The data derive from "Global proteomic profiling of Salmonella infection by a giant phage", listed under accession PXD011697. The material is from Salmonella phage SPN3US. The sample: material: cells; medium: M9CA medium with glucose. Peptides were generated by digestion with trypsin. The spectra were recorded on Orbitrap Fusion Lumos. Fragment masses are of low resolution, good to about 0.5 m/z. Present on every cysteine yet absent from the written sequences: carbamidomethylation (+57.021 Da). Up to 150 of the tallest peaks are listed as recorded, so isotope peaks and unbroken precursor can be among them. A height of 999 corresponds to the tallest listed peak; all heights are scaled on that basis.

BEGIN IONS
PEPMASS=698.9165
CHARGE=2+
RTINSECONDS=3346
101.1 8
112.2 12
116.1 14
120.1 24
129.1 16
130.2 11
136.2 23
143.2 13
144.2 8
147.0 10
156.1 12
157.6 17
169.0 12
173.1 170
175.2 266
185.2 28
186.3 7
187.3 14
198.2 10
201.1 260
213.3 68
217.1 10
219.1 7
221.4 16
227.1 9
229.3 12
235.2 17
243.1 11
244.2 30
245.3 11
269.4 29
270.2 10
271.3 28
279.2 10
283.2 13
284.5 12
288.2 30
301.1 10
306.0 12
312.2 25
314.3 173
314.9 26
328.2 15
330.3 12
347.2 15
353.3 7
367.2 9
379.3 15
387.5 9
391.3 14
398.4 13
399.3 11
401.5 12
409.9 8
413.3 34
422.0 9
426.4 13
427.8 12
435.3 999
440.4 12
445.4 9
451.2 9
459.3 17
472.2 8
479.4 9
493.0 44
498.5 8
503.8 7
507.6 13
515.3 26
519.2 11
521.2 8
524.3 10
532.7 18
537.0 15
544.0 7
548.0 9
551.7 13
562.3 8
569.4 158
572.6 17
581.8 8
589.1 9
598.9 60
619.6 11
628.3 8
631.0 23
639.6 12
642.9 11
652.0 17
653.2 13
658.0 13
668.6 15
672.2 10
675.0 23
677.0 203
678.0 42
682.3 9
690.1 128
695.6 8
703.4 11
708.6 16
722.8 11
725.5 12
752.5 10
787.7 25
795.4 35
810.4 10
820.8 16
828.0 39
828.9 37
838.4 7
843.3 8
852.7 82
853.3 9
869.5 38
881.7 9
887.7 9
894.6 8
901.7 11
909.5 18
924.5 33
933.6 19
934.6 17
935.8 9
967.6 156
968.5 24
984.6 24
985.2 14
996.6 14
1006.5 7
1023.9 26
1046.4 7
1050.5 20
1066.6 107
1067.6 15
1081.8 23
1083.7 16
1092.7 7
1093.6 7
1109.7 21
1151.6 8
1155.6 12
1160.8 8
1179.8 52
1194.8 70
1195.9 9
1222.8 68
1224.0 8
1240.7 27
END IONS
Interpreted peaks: 435.3 y_8²⁺, 175.2 y_1, 201.1 b_2, 314.3 b_3, 173.1 a_2, 569.4 y_5, 967.6 y_9-NH3, 690.1 p-H2O²⁺, 1066.6 y_10-NH3, 852.7 y_8-NH3, 1194.8 a_12, 1222.8 b_12, 598.9 y_11²⁺, 1179.8 y_11-NH3, 493.0 y_9²⁺, 869.5 y_8, 413.3 b_4, 288.2 y_2, 271.3 y_2-NH3, 968.5 y_9-NH3 isotope, 984.6 y_9, 1109.7 b_11, 1067.6 y_10-NH3 isotope, 1224.0 b_12 isotope
Match: TVLVDGSRPAILR, 99%
Molecular formula: C61H109N19O18 | Precursor error: -1.0 ppm | Share of listed intensity explained: 60% | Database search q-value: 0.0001 | Source protein: Uncharacterized protein (SPN3US_0176, G5DER9) | Protein positions: 103-115 | Protein's organism: Salmonella phage | Precursor neutral mass: 1395.818 Da | Order taken from the database: T1-V2, G6-R8, P9-I11